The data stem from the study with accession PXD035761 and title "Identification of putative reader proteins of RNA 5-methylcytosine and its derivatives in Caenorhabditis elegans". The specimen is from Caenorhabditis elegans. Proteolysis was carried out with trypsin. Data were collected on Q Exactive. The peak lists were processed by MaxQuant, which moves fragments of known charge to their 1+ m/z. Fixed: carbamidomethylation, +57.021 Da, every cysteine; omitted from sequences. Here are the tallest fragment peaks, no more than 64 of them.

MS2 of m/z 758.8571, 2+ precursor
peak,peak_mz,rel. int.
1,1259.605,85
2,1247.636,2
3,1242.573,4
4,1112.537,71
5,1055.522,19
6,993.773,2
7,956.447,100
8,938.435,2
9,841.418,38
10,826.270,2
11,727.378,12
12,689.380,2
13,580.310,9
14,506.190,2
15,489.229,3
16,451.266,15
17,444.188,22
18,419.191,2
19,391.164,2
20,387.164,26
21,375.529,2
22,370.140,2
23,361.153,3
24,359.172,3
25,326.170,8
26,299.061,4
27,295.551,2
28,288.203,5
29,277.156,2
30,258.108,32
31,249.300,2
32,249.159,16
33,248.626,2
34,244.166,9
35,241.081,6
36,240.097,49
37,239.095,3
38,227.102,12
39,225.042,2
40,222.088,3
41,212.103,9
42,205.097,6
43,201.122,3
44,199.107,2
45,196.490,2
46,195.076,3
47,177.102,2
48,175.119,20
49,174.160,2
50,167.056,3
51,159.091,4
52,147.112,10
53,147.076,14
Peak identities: y1 +R at 175.119, y2 +L at 288.203, y3 +Y at 451.266, y4 +E at 580.310, y5 +F at 727.378, y6 +N at 841.418, y7 +D at 956.447, y8 +V at 1055.522, y9 +G at 1112.537, y10 +F at 1259.605, b2 +EQ at 258.108, y7-H2O at 938.435, y10-NH3 at 1242.573, b2-H2O at 240.097, b2-NH3 at 241.081, b3-H2O at 387.164, b4-H2O at 444.188, int FG-CO at 177.102, int FG at 205.097, int YL-CO at 249.159, int YL at 277.156, int NFE at 391.164, int FGVD at 419.191, int DNFE at 506.190
Best hit: EQFGVDNFEYLR
Confidence: 99%
Alternative assignments: nothing close
PTMs: none; Formula: C69H97N17O22; Error: +0.2 ppm; Share of listed intensity explained: 82%; Protein: 1-phosphatidylinositol-5-phosphate 4-kinase (ppk-2, Q9BL73); Position in protein: 97-108